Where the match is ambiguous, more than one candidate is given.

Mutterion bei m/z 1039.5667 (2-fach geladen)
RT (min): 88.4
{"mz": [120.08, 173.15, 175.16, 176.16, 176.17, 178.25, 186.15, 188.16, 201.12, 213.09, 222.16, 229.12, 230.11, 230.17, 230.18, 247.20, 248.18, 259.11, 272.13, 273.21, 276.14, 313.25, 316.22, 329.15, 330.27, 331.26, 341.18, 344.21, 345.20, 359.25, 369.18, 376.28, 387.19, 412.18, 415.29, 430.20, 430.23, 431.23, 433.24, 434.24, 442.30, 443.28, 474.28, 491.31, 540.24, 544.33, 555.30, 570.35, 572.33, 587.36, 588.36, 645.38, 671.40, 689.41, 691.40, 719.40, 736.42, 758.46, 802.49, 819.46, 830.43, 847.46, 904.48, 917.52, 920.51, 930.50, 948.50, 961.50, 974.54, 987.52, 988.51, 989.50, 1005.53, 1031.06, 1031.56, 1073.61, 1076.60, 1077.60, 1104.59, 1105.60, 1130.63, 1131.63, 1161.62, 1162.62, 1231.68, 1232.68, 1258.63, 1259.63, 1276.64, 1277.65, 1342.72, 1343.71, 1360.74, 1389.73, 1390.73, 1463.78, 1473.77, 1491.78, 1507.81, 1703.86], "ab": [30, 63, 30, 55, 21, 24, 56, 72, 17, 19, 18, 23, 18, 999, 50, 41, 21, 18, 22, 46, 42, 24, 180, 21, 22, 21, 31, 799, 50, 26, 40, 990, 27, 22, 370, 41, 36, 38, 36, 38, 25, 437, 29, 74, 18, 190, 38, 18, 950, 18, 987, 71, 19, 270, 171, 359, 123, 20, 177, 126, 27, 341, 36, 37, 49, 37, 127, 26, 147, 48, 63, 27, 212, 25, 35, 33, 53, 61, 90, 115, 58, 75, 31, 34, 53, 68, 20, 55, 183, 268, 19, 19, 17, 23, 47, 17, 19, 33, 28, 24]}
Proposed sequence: (+229.16)-NVEFQTGVGDITPDK(+229.16)
Confidence: confident
Formula: C86[13C]8H150N20[15N]2O30; Precursor error: +4.4 ppm; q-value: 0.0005; Source protein: Putative cell wall binding repeat 2-containing protein (Dhaf_4483, B8FWI6); Taxon: Desulfitobacterium hafniense
Assignments: 120.08 -> imm(F); 201.12 -> internal VE-CO; 213.09 -> internal PD; 229.12 -> internal VE; 230.11 -> internal QT; 230.17 -> tag ion; 272.13 -> internal VGD; 276.14 -> internal FQ; 316.22 -> a1+; 329.15 -> internal GVGD; 344.21 -> b1+; 359.25 -> y1-NH3+; 376.28 -> y1+; 387.19 -> internal GDIT; 415.29 -> a2+; 443.28 -> b2+; 474.28 -> y2-NH3+; 491.31 -> y2+; 544.33 -> a3+; 555.30 -> b3-NH3+; 570.35 -> y3-H2O+; 572.33 -> b3+; 588.36 -> y3+; 671.40 -> y4-H2O+; 689.41 -> y4+; 691.40 -> a4+; 719.40 -> b4+; 802.49 -> y5+; 819.46 -> a5+; 830.43 -> b5-NH3+; 847.46 -> b5+; 917.52 -> y6+; 920.51 -> a6+; 930.50 -> b6-H2O+; 948.50 -> b6+; 974.54 -> y7+; 987.52 -> b7-H2O+; 1005.53 -> b7+; 1031.06 -> p-NH3++; 1031.56 -> p-NH3++ isotope; 1073.61 -> y8+; 1076.60 -> a8+; 1077.60 -> a8+ isotope; 1104.59 -> b8+; 1105.60 -> b8+ isotope; 1130.63 -> y9+; 1131.63 -> y9+ isotope; 1161.62 -> b9+; 1162.62 -> b9+ isotope; 1231.68 -> y10+; 1232.68 -> y10+ isotope; 1258.63 -> b10-H2O+; 1259.63 -> b10-NH3+; 1276.64 -> b10+; 1277.65 -> b10+ isotope; 1342.72 -> y11-NH3+; 1343.71 -> y11-NH3+ isotope; 1389.73 -> b11+

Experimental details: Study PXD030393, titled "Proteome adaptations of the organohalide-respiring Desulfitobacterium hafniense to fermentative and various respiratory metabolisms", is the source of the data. The sample derives from Desulfitobacterium hafniense DCB-2. Sample details: strain: DCB-2; material: cells; extract: OFF-Gel peptide fraction; fraction: 01. The protein sample was treated with trypsin for digestion. Note that the data were acquired on Orbitrap Fusion Lumos with HCD fragmentation.